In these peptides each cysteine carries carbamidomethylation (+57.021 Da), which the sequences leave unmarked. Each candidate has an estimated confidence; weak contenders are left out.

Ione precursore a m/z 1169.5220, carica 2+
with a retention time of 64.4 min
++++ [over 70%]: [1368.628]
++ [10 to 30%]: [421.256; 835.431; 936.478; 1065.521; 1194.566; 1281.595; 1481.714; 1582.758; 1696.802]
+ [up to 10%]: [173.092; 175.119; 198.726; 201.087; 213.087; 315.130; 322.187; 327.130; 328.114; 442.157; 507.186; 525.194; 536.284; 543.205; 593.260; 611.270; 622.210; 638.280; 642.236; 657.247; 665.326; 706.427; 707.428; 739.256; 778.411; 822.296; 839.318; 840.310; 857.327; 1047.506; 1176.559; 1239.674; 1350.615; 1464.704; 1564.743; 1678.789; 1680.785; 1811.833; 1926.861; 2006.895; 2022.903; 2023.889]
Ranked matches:
  AENPDDNTISSEETGLEDVFR | near certain, 99%
Elemental formula: C96H148N26O42; Precursor error: +2.1 ppm; Bond coverage: 19 of 20; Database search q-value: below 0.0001; Protein: DNA-directed RNA polymerase subunit beta (rpoB, A0A0B7GX19); Precursor neutral mass: 2337.029 Da
Peak assignments: a2 173.092 | y1 175.119 | b2 201.087 | internal PD 213.087 | b3 315.130 | y2 322.187 | internal NPD 327.130 | internal PDD 328.114 | y3 421.256 | internal NPDD 442.157 | y4 536.284 | internal PDDNT 543.205 | b6 642.236 | y5 665.326 | b7-NH3 739.256 | y6 778.411 | y7 835.431 | b8-H2O 839.318 | b8 857.327 | y8 936.478 | y9-H2O 1047.506 | y9 1065.521 | y10-H2O 1176.559 | y10 1194.566 | y11 1281.595 | y12-H2O 1350.615 | y12 1368.628 | y13 1481.714 | y14-H2O 1564.743 | y14 1582.758 | y15-H2O 1678.789 | y15 1696.802 | y16 1811.833 | y17 1926.861 | y18-NH3 2006.895

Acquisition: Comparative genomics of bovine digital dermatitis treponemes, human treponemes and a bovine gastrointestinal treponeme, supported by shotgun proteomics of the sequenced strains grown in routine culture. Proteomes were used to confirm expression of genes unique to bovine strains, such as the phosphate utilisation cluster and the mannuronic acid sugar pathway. The sample: organism: Treponema phagedenis; material: cell pellet. Digestion enzyme: trypsin. The spectra were recorded on Q Exactive.